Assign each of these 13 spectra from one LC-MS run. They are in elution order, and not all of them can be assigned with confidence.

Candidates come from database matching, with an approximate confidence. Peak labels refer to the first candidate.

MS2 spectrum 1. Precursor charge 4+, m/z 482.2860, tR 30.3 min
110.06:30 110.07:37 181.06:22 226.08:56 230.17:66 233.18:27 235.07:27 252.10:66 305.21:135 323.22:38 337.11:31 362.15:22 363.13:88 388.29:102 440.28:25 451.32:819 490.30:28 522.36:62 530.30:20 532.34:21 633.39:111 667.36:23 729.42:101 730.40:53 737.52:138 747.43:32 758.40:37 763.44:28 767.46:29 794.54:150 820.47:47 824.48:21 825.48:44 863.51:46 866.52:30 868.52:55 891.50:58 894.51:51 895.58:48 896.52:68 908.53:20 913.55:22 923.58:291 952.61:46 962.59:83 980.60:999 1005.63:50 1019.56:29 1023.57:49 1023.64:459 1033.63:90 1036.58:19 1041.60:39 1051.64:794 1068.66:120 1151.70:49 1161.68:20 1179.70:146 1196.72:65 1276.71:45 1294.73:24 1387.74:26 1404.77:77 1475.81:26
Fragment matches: 226.08 [QN[-17.0265] internal], 305.21 [tag ion], 451.32 [y(1)], 522.36 [y(2)], 633.39 [y(3)-NH3], 729.42 [y(4)-H2O], 730.40 [y(4)-NH3], 737.52 [b(1)], 747.43 [y(4)], 794.54 [b(2)], 895.58 [a(3)], 923.58 [b(3)], 952.61 [a(4)], 962.59 [b(4)-H2O], 980.60 [b(4)], 1023.64 [a(5)], 1033.63 [b(5)-H2O], 1051.64 [b(5)], 1151.70 [a(6)], 1161.68 [b(6)-H2O], 1179.70 [b(6)], 1276.71 [b(7)], 1387.74 [b(8)-NH3], 1404.77 [b(8)], 1475.81 [b(9)]
Possible sequences:
1) [+304.2071]-K[+304.2071]GEGAQN[-17.0265]QAK[+304.2071] (prob. 60%)
2) [+304.2071]-K[+304.2071]GEGAQNQ[-17.0265]AK[+304.2071] (prob. 15%)
Positional isomers that this scan does not fully resolve.

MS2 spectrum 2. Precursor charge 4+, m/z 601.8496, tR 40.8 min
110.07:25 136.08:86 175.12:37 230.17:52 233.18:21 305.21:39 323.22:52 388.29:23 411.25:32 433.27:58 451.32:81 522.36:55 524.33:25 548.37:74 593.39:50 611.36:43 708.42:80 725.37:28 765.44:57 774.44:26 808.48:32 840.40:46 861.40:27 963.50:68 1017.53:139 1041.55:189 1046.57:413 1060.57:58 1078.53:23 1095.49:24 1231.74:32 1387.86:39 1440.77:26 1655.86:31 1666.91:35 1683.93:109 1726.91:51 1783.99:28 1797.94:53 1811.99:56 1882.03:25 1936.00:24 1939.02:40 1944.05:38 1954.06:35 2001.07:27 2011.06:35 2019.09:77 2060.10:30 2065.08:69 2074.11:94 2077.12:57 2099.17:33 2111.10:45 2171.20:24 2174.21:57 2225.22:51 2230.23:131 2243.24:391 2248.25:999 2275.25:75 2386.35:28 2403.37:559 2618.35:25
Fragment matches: 305.21 [tag ion], 451.32 [y(1)], 522.36 [y(2)], 593.39 [y(3)], 774.44 [b(4)], 808.48 [y(5)], 1017.53 [b(6)], 1387.86 [y(7)], 1666.91 [b(9)-NH3], 1683.93 [b(9)], 1783.99 [a(10)], 1811.99 [b(10)], 1954.06 [b(12)]
Possible sequences:
1) [+304.2071]-SRPEQDK[+304.2071]FSQAAK[+304.2071] (prob. 90%)
Mass error: +0.0 ppm | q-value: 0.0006 | Protein: Dynactin subunit 2 (Dctn2, Q6AYH5)

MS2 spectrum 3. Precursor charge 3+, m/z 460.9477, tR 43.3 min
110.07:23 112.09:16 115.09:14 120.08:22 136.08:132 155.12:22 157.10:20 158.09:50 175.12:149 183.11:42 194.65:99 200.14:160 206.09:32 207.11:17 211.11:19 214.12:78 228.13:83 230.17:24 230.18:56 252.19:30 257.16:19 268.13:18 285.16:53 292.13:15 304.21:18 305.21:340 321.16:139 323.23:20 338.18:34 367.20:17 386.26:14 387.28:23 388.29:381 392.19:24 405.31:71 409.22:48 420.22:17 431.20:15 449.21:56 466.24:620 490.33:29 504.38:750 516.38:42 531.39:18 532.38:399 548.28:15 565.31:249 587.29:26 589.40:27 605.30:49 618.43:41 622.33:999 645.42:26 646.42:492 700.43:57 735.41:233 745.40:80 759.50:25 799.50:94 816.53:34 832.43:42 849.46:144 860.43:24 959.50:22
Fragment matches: 112.09 [R-NH3 immonium], 136.08 [Y immonium], 157.10 [GV internal], 158.09 [y(1)-NH3], 175.12 [y(1)], 200.14 [NL-CO internal], 214.12 [VN internal], 228.13 [NL internal], 285.16 [NLG internal], 292.13 [GAY internal], 305.21 [tag ion], 321.16 [y(2)-NH3], 338.18 [y(2)], 392.19 [y(3)-NH3], 405.31 [a(1)], 409.22 [y(3)], 449.21 [y(4)-NH3], 466.24 [y(4)], 504.38 [a(2)], 532.38 [b(2)], 548.28 [y(5)-NH3], 565.31 [y(5)], 605.30 [y(6)-NH3], 618.43 [a(3)], 622.33 [y(6)], 646.42 [b(3)], 735.41 [y(7)], 759.50 [b(4)], 799.50 [b(5)-NH3], 816.53 [b(5)], 832.43 [y(8)-NH3], 849.46 [y(8)]
Possible sequences:
1) K[+304.2071]VNLGVGAYR (prob. 80%)
2) [+304.2071]-KVNLGVGAYR (prob. 20%)
Positional isomers that this scan does not fully resolve.
Protein: Aspartate aminotransferase, cytoplasmic (Got1, P13221)

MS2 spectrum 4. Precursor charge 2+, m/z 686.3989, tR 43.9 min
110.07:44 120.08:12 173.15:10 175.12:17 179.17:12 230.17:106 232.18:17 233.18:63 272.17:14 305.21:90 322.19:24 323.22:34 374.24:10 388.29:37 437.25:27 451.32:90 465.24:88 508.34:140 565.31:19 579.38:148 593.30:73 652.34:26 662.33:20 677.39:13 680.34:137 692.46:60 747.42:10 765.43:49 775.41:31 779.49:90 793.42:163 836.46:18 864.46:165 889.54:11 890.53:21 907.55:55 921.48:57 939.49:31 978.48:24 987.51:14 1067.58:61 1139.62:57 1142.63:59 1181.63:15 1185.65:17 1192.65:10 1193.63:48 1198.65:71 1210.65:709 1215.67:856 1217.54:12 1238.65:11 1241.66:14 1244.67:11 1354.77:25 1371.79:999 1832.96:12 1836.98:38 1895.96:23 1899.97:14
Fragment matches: 305.21 [tag ion], 437.25 [a(1)], 451.32 [y(1)], 465.24 [b(1)], 508.34 [y(2)], 565.31 [a(2)], 579.38 [y(3)], 593.30 [b(2)], 652.34 [a(3)], 662.33 [b(3)-H2O], 677.39 [precursor-H2O^2], 680.34 [b(3)], 692.46 [y(4)], 765.43 [a(4)], 775.41 [b(4)-H2O], 779.49 [y(5)], 793.42 [b(4)], 836.46 [a(5)], 864.46 [b(5)], 889.54 [y(6)-H2O], 890.53 [y(6)-NH3], 907.55 [y(6)], 921.48 [b(6)], 1371.79 [precursor]
Possible sequences:
1) [+304.2071]-C[+57.0215]QSLAGK[+304.2071] (prob. 99%)
Mass error: -0.3 ppm | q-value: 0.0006 | Protein: Dihydropteridine reductase (Qdpr, P11348)

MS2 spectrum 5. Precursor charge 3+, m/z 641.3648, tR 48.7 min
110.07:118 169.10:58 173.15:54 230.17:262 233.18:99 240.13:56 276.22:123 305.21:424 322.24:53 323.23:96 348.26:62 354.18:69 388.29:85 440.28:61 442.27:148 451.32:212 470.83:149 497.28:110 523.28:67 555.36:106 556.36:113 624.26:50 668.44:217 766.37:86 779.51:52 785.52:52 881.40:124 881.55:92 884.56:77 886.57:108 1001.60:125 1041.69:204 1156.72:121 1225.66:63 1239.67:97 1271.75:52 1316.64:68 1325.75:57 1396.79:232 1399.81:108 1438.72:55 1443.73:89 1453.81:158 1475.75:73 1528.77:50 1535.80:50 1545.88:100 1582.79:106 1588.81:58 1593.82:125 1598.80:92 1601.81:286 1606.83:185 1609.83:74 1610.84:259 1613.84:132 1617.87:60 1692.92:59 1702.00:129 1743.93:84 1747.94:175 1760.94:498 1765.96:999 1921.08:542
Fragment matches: 305.21 [tag ion], 451.32 [y(1)], 470.83 [y(3)^2], 523.28 [b(1)], 766.37 [b(3)], 881.40 [b(4)], 1041.69 [y(4)], 1156.72 [y(5)], 1271.75 [y(6)], 1399.81 [y(7)]
Possible sequences:
1) [+304.2071]-W[+31.9898]QDDTGK[+304.2071]K[+304.2071] (prob. 40%)

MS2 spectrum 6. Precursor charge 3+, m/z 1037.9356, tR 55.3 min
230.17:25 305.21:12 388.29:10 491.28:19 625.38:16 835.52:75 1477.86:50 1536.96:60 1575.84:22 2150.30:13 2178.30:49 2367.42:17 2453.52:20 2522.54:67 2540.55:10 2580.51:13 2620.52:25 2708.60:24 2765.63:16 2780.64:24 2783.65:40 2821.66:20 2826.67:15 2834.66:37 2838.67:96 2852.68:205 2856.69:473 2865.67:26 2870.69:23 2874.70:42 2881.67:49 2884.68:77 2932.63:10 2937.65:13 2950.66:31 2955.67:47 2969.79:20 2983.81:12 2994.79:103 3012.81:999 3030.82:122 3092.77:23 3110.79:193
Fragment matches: 305.21 [tag ion], 491.28 [b(2)], 625.38 [y(3)], 835.52 [y(5)], 1477.86 [b(8)-H3PO4], 1536.96 [y(9)], 1575.84 [b(8)]
Possible sequences:
1) [+304.2071]-ADS[+79.9663]RESLK[+304.2071]PATK[+304.2071]PLSSK[+304.2071] (prob. 45%)
2) [+304.2071]-ADSRES[+79.9663]LK[+304.2071]PATK[+304.2071]PLSSK[+304.2071] (prob. 40%)
Positional isomers that this scan does not fully resolve.
Protein: Microtubule-associated protein 1B (Map1b, P15205)

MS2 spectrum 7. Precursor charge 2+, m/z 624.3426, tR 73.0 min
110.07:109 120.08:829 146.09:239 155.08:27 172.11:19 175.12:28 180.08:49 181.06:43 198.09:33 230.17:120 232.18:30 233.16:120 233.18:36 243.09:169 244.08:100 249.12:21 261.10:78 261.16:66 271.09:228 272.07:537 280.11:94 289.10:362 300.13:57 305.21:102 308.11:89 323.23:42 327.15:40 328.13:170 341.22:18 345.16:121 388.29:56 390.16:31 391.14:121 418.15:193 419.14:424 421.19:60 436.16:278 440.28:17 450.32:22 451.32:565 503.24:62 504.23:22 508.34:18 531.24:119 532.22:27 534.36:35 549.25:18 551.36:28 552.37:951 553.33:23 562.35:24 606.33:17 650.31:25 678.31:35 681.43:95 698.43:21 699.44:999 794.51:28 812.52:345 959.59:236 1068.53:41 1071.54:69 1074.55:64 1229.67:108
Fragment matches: 120.08 [F immonium], 233.16 [FL-CO internal], 249.12 [FT internal], 261.10 [a(2)], 261.16 [FL internal], 271.09 [b(2)-H2O], 272.07 [b(2)-NH3], 280.11 [C[+57.0215]F-CO internal], 289.10 [b(2)], 305.21 [tag ion], 308.11 [C[+57.0215]F internal], 418.15 [b(3)-H2O], 419.14 [b(3)-NH3], 421.19 [C[+57.0215]FL internal], 436.16 [b(3)], 451.32 [y(1)], 531.24 [b(4)-H2O], 532.22 [b(4)-NH3], 534.36 [y(2)-H2O], 549.25 [b(4)], 552.37 [y(2)], 678.31 [b(5)-H2O], 681.43 [y(3)-H2O], 699.44 [y(3)], 794.51 [y(4)-H2O], 812.52 [y(4)], 959.59 [y(5)]
Possible sequences:
1) QC[+57.0215]FLFTK[+304.2071] (prob. 99%)
Mass error: +0.1 ppm | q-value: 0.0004

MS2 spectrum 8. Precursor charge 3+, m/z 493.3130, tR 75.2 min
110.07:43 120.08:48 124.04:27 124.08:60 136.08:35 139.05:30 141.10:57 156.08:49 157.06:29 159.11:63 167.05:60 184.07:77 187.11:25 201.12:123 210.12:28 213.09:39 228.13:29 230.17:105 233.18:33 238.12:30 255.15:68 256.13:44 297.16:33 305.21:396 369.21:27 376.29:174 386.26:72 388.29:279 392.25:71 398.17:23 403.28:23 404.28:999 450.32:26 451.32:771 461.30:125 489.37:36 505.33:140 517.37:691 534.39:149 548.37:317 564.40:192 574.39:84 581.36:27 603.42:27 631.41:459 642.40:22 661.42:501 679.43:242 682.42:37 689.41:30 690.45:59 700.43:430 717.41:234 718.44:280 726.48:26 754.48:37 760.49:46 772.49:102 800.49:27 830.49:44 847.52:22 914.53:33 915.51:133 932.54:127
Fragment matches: 159.11 [SV-CO internal], 187.11 [SV internal], 228.13 [IN internal], 305.21 [tag ion], 376.29 [a(1)], 398.17 [NSVD[-18.0106] internal], 404.28 [b(1)], 451.32 [y(1)], 489.37 [a(2)], 517.37 [b(2)], 564.40 [y(2)], 603.42 [a(3)], 631.41 [b(3)], 661.42 [y(3)], 690.45 [a(4)], 700.43 [b(4)-H2O], 718.44 [b(4)], 760.49 [y(4)], 800.49 [b(5)-NH3], 830.49 [y(5)-NH3], 847.52 [y(5)], 914.53 [b(6)]
Possible sequences:
1) [+304.2071]-VINSVD[-18.0106]IK[+304.2071] (prob. 75%)
2) [+304.2071]-VINS[-18.0106]VDIK[+304.2071] (prob. 15%)
Positional isomers that this scan does not fully resolve.
Protein: WD repeat-containing protein 1 (Wdr1, Q5RKI0)

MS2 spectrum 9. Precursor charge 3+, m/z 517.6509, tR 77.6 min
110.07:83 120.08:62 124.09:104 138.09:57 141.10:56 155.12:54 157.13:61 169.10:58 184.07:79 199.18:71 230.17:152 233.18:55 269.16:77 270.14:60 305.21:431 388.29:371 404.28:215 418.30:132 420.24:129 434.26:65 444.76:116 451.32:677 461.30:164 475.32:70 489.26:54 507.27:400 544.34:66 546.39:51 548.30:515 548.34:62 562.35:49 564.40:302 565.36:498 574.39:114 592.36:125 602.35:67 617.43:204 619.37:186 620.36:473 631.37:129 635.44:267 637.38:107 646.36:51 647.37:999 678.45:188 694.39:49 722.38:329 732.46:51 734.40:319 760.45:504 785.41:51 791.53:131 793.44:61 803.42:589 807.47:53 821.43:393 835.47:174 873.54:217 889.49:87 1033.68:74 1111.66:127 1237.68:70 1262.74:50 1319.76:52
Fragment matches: 305.21 [tag ion], 420.24 [b(1)], 451.32 [y(1)], 489.26 [b(2)-H2O], 507.27 [b(2)], 546.39 [y(2)-H2O], 564.40 [y(2)], 592.36 [a(3)], 602.35 [b(3)-H2O], 617.43 [y(3)-H2O], 620.36 [b(3)], 635.44 [y(3)], 734.40 [b(4)], 785.41 [b(5)-H2O], 803.42 [b(5)]
Possible sequences:
1) [+304.2071]-DSLNS[-18.0106]IALK[+304.2071] (prob. 85%)
Mass error: -1.0 ppm | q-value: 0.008 | Protein: Oxidation resistance protein 1 (Oxr1, Q4V8B0)

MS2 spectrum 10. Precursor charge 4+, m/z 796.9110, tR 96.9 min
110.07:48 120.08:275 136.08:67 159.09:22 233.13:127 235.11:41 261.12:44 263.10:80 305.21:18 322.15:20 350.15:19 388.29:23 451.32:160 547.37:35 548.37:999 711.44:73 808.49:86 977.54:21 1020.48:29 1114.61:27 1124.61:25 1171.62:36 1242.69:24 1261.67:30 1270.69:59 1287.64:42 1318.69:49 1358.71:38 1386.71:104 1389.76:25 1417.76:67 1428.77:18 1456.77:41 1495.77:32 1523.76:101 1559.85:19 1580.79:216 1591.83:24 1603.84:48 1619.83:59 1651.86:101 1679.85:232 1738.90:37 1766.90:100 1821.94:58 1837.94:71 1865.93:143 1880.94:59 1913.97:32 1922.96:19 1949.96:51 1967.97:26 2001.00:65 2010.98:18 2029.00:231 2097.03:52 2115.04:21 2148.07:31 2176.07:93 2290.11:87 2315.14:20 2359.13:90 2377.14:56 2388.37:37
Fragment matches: 110.07 [H immonium], 120.08 [F immonium], 136.08 [Y immonium], 159.09 [W immonium], 233.13 [PY-CO internal], 235.11 [a(2)], 261.12 [PY internal], 263.10 [b(2)], 305.21 [tag ion], 322.15 [WY-CO internal], 350.15 [WY internal], 451.32 [y(1)], 548.37 [y(2)], 711.44 [y(3)], 808.49 [y(4)], 1020.48 [b(8)], 1287.64 [b(11)], 1358.71 [a(12)], 1386.71 [b(12)], 1495.77 [a(13)], 1523.76 [b(13)], 1580.79 [b(14)], 1651.86 [a(15)], 1679.85 [b(15)], 1837.94 [a(16)], 1865.93 [b(16)], 2001.00 [a(17)], 2010.98 [b(17)-H2O], 2029.00 [b(17)], 2148.07 [a(18)], 2176.07 [b(18)], 2290.11 [b(19)], 2359.13 [b(20)-H2O], 2377.14 [b(20)]
Possible sequences:
1) FDFPDELRPAVVHGVWYFNSPYPK[+304.2071] (prob. 99%)
Mass error: +0.2 ppm | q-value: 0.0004 | Protein: Myelin-associated glycoprotein (Mag, P07722)

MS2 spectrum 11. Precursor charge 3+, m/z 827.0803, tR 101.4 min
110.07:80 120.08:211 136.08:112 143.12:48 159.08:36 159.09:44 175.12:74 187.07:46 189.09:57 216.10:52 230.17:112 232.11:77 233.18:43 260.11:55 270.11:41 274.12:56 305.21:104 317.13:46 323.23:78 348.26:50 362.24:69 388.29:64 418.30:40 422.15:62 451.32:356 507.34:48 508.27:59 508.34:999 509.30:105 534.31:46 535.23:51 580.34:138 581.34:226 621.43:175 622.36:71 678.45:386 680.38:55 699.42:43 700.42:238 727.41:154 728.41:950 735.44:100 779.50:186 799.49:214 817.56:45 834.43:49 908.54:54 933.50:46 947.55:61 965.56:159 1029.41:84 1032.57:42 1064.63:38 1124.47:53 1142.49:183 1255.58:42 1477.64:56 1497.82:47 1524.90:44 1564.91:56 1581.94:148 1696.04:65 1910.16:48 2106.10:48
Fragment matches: 120.08 [F immonium], 189.09 [b(2)], 305.21 [tag ion], 317.13 [C[+57.0215]VG internal], 422.15 [C[+57.0215]FN internal], 451.32 [y(1)], 508.34 [y(2)], 535.23 [C[+57.0215]FNI internal], 621.43 [y(3)], 678.45 [y(4)], 779.50 [y(5)], 908.54 [y(6)], 947.55 [y(7)-H2O], 965.56 [y(7)], 1029.41 [b(9)], 1064.63 [y(8)], 1142.49 [b(10)], 1255.58 [b(11)]
Possible sequences:
1) STSQGFC[+57.0215]FNILC[+57.0215]VGETGIGK[+304.2071] (prob. 99%)
Mass error: -0.7 ppm | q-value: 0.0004 | Protein: Septin-11 (Septin11, B3GNI6)

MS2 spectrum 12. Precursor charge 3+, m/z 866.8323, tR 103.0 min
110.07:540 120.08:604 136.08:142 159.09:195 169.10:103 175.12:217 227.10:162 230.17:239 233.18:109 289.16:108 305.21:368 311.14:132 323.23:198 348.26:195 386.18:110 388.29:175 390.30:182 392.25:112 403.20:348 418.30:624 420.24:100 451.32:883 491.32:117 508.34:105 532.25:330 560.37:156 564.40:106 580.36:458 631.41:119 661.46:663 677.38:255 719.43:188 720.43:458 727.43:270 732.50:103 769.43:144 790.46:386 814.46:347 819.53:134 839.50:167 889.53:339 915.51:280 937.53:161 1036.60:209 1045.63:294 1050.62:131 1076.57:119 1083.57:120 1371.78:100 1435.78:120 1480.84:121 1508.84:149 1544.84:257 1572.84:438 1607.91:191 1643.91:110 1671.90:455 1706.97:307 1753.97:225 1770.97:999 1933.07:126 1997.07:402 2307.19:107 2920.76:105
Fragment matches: 120.08 [F immonium], 159.09 [W immonium], 305.21 [tag ion], 451.32 [y(1)], 564.40 [y(2)], 661.46 [y(3)], 677.38 [b(3)], 732.50 [y(4)], 790.46 [b(4)], 819.53 [y(5)], 889.53 [b(5)], 1036.60 [b(6)], 1045.63 [y(7)]
Possible sequences:
1) K[+304.2071]EDLVFIFWAPESAPLK[+304.2071] (prob. 99%)
Mass error: -0.1 ppm | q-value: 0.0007

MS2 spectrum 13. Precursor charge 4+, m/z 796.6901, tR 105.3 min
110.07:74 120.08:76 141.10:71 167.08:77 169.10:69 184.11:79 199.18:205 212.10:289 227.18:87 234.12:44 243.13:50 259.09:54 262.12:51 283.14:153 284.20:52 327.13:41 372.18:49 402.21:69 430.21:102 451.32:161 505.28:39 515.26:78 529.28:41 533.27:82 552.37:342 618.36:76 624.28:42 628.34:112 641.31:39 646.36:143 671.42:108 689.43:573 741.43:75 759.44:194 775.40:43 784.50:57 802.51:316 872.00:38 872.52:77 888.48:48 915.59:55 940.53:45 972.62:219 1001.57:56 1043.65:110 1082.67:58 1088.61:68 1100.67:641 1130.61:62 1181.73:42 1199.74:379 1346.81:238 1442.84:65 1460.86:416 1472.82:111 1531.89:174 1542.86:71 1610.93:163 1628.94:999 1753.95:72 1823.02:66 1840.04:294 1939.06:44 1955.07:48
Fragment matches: 110.07 [H immonium], 120.08 [F immonium], 141.10 [PA-CO internal], 169.10 [PA internal], 184.11 [PN-CO internal], 199.18 [a(2)], 212.10 [PN internal], 227.18 [b(2)], 234.12 [NF-CO internal], 243.13 [LE internal], 259.09 [EE internal], 262.12 [NF internal], 283.14 [NPA internal], 284.20 [b(3)], 327.13 [DPN internal], 372.18 [LEE internal], 430.21 [PANF internal], 451.32 [y(1)], 529.28 [PANFV internal], 552.37 [y(2)], 618.36 [a(7)], 628.34 [b(7)-H2O], 641.31 [PNPANF internal], 646.36 [b(7)], 671.42 [y(3)-H2O], 689.43 [y(3)], 741.43 [b(8)-H2O], 759.44 [b(8)], 784.50 [y(4)-H2O], 802.51 [y(4)], 872.00 [y(14)^2], 872.52 [b(9)], 915.59 [y(5)], 972.62 [y(6)], 1001.57 [b(10)], 1043.65 [y(7)], 1082.67 [y(8)-H2O], 1100.67 [y(8)], 1130.61 [b(11)], 1181.73 [y(9)-H2O], 1199.74 [y(9)], 1346.81 [y(10)], 1442.84 [y(11)-H2O], 1460.86 [y(11)], 1531.89 [y(12)], 1610.93 [y(13)-H2O], 1628.94 [y(13)], 1823.02 [y(15)-NH3], 1840.04 [y(15)], 1955.07 [y(16)]
Possible sequences:
1) IIGFGSALLEEVDPNPANFVGAGIIHTK[+304.2071] (prob. 99%)
Mass error: +0.4 ppm | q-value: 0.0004 | Protein: AP-2 complex subunit alpha-2 (Ap2a2, P18484)

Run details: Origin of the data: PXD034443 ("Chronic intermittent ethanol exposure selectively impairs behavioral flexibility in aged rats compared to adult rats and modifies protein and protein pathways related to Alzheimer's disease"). Origin (species): Rattus norvegicus. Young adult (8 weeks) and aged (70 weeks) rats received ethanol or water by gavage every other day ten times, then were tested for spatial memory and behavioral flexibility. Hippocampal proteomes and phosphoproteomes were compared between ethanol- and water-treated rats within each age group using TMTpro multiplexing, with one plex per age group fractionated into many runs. Sample details: material: hippocampus; time: young adult (8 weeks old at start); tmt mix: ethanol gavage and water gavage rats; fraction: 8. The protein sample was treated with trypsin for digestion. Instrument | Q Exactive HF.